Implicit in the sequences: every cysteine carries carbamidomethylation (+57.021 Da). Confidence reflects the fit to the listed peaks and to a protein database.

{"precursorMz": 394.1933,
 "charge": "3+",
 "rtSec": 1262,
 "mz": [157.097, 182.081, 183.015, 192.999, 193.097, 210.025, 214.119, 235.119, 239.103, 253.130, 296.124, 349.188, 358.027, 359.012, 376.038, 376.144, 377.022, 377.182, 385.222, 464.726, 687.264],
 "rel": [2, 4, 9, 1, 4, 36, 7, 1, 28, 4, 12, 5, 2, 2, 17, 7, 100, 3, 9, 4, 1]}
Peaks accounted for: nothing assigned
First choice: no reliable match
Neutral mass: 1179.558 Da

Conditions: The biological source of the sample is Staphylococcus aureus. Sample details: strain: USA300 JE2; material: cells; medium: tryptic soy agar with 100 mM MgCl2; time: 24 h growth; extract: streptavidin enrichment of probe-labelled proteins. Proteolysis: trypsin. Peptides were fragmented with CID and the spectra were recorded on LTQ Orbitrap.